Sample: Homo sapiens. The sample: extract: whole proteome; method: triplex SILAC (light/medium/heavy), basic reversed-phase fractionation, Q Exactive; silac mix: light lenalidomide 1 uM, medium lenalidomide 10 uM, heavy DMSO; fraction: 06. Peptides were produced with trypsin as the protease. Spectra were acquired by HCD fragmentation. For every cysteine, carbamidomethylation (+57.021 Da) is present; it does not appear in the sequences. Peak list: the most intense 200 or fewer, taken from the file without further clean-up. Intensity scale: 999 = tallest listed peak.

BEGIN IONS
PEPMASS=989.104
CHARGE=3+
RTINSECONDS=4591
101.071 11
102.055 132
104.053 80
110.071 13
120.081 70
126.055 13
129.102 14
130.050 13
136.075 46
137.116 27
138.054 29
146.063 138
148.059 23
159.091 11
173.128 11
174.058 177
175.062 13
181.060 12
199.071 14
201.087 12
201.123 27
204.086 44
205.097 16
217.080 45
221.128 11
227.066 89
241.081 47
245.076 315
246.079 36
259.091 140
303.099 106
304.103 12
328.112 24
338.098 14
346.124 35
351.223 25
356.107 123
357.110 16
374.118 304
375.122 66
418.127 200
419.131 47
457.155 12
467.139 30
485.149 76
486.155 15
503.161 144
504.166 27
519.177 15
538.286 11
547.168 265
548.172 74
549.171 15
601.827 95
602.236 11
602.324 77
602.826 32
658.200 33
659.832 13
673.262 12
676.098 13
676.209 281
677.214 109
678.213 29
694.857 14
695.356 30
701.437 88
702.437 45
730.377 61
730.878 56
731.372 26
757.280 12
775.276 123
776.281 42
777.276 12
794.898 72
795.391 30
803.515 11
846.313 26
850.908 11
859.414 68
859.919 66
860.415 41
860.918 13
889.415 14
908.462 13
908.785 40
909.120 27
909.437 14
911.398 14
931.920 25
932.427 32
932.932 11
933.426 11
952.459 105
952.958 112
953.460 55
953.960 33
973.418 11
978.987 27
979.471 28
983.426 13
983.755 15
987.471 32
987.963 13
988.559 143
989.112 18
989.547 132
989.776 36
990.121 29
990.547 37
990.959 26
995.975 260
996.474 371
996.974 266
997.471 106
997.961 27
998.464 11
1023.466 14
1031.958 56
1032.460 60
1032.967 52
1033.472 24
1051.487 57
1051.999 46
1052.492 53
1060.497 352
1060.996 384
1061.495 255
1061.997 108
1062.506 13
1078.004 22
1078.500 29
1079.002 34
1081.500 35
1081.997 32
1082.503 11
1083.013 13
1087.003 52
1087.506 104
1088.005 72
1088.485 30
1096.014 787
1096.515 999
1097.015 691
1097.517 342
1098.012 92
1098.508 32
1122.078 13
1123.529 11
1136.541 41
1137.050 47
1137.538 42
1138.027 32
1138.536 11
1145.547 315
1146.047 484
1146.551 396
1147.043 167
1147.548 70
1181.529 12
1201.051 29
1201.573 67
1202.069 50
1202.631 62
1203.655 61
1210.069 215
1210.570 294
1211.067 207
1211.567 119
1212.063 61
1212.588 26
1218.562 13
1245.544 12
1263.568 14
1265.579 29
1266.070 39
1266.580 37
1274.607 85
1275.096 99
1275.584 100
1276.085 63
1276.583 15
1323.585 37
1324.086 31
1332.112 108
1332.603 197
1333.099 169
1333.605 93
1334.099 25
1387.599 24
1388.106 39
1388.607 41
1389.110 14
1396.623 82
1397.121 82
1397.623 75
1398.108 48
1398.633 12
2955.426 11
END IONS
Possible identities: {"(ac)-MEDEEVAESWEEAADSGEIDRRLEK": "99%"}
Elemental formula: C122H189N33O51S
Matched intensity: 80%
Cleavages seen: 15 of 24
Protein's organism: Homo sapiens
Neutral mass: 2964.290 Da
Residues whose order the peaks leave open: A14-D15, S16-D20, R21-K25
What each peak is:
m/z 102.055: Imm-E
m/z 104.053: Imm-M
m/z 129.102: y1-H2O
m/z 146.063: a1
m/z 159.091: Imm-W
m/z 174.058: b1
m/z 175.062: b1 isotope
m/z 199.071: internal ES-H2O
m/z 201.087: internal AE
m/z 217.080: internal ES
m/z 227.066: internal ED-H2O
m/z 241.081: internal EE-H2O
m/z 245.076: internal ED
m/z 246.079: internal ED isotope
m/z 259.091: internal EE
m/z 303.099: b2
m/z 304.103: b2 isotope
m/z 351.223: y5++
m/z 356.107: internal EDE-H2O
m/z 357.110: internal EDE-H2O isotope
m/z 374.118: internal EDE
m/z 375.122: internal EDE isotope
m/z 418.127: b3
m/z 419.131: b3 isotope
m/z 503.161: internal EDEE
m/z 504.166: internal EDEE isotope
m/z 519.177: a4
m/z 547.168: b4
m/z 548.172: b4 isotope
m/z 549.171: b4 2nd isotope
m/z 601.827: y10++
m/z 602.324: y10++ isotope
m/z 602.826: y10++ 2nd isotope
m/z 658.200: b5-H2O
m/z 676.209: b5
m/z 677.214: b5 isotope
m/z 678.213: b5 2nd isotope
m/z 694.857: y12++
m/z 701.437: y5
m/z 702.437: y5 isotope
m/z 730.377: y13++
m/z 730.878: y13++ isotope
m/z 775.276: b6
m/z 776.281: b6 isotope
m/z 794.898: y14++
m/z 846.313: b7
m/z 850.908: y15-NH3++
m/z 859.414: y15++
m/z 859.919: y15++ isotope
m/z 860.415: y15++ 2nd isotope
m/z 860.918: y15++ 3rd isotope
m/z 952.459: y16++
m/z 952.958: y16++ isotope
m/z 953.460: y16++ 2nd isotope
m/z 953.960: y16++ 3rd isotope
m/z 983.426: precursor-NH3+++
m/z 983.755: precursor-NH3+++ isotope
m/z 987.471: y17-NH3++
m/z 995.975: y17++
m/z 996.474: y17++ isotope
m/z 996.974: y17++ 2nd isotope
m/z 997.471: y17++ 3rd isotope
m/z 1051.487: y18-H2O++
m/z 1060.497: y18++
m/z 1060.996: y18++ isotope
m/z 1061.495: y18++ 2nd isotope
m/z 1061.997: y18++ 3rd isotope
m/z 1087.003: y19-H2O++
m/z 1087.506: y19-NH3++
m/z 1088.005: y19-NH3++ isotope
m/z 1096.014: y19++
m/z 1096.515: y19++ isotope
m/z 1097.015: y19++ 2nd isotope
m/z 1097.517: y19++ 3rd isotope
m/z 1136.541: y20-H2O++
m/z 1137.050: y20-H2O++ isotope
m/z 1145.547: y20++
m/z 1146.047: y20++ isotope
m/z 1146.551: y20++ 2nd isotope
m/z 1147.043: y20++ 3rd isotope
m/z 1210.069: y21++
m/z 1210.570: y21++ isotope
m/z 1211.067: y21++ 2nd isotope
m/z 1211.567: y21++ 3rd isotope
m/z 1265.579: y22-H2O++
m/z 1266.070: y22-H2O++ isotope
m/z 1266.580: y22-H2O++ 2nd isotope
m/z 1323.585: y23-NH3++
m/z 1324.086: y23-NH3++ isotope
m/z 1332.112: y23++
m/z 1332.603: y23++ isotope
m/z 1333.099: y23++ 2nd isotope
m/z 1333.605: y23++ 3rd isotope
m/z 1396.623: y24++
m/z 1397.121: y24++ isotope
m/z 1397.623: y24++ 2nd isotope